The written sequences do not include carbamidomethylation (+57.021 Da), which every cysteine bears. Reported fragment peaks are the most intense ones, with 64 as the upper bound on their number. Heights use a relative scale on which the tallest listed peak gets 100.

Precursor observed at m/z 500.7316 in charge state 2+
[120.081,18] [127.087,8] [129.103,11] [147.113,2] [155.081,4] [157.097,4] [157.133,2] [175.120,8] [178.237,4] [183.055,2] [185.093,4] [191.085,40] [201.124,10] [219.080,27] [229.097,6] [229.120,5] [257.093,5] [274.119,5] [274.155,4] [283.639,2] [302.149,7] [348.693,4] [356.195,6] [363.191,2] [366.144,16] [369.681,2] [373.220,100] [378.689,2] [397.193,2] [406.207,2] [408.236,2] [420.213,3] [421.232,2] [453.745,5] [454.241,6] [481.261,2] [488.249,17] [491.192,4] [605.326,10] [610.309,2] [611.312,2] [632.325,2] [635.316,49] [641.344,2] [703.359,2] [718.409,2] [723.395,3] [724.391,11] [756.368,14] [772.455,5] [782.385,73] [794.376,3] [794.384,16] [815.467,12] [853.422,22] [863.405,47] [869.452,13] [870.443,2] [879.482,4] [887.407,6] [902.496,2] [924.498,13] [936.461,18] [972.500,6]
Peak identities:
ion	m/z
F immonium	120.081
b2-64	155.081
y1	175.120
a2	191.085
b2	219.080
b3-64	302.149
y3-17	356.195
y3	373.220
y4	488.249
y5	635.316
y6	782.385
y7	853.422
Top candidate: M[Oxidation]AFFDPTR
Confidence: confident
Modifications: oxidation on M1 | Molecular formula: C45H65N11O13S | Error: +0.2 ppm | Residues whose order the peaks leave open: P6-T7

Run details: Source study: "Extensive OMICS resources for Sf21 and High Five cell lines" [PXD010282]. Organisms in this study: Spodoptera frugiperda and Trichoplusia ni. Sample details: strain: High Five; material: cells; extract: tryptic peptides, high pH reversed-phase prefractionated; method: MaxQuant Andromeda peak list, HCD FTMS. Protein digestion was performed with trypsin. Fragment m/z values are singly charged equivalents where a charge could be assigned, and as recorded otherwise.